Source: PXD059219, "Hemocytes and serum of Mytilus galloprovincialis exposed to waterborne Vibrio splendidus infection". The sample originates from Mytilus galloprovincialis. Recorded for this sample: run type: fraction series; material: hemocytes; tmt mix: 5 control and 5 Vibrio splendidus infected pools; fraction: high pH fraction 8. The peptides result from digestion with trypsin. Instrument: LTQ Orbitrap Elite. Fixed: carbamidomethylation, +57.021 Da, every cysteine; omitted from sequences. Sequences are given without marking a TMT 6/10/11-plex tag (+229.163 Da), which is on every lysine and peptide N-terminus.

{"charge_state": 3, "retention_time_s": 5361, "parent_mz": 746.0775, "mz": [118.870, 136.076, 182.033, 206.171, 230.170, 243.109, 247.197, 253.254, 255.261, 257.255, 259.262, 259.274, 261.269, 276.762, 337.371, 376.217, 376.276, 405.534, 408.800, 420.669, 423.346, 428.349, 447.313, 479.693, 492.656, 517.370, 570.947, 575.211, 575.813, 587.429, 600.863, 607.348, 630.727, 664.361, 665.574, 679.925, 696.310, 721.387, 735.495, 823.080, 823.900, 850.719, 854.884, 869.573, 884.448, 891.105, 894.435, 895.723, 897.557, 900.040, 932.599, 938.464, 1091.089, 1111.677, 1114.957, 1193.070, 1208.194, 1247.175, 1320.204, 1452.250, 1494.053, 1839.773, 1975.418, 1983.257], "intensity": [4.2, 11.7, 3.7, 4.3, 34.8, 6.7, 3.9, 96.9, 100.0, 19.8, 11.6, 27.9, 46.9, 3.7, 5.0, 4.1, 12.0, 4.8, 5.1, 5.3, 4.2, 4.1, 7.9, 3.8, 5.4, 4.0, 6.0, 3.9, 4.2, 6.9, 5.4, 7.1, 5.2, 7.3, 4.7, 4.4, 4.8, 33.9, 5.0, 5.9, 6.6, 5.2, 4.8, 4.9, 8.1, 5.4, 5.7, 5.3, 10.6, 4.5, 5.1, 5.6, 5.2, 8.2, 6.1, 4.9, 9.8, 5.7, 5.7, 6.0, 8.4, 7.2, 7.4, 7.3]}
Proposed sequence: KFYVNQNYGGCAK 99%
PTMs: only the fixed ones
Elemental formula: C93[13C]12H161N22[15N]3O26S
Mass error: +1.2 ppm
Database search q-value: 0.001
Order not shown by the fragments: F2-Y3, V4-N7
Identified fragments:
immonium Y 136.076
whole tag 230.170
y1 376.276
y2 447.313
b1 587.429
y3 607.348
y4 664.361
y5 721.387
a3 869.573
y6 884.448
b3 897.557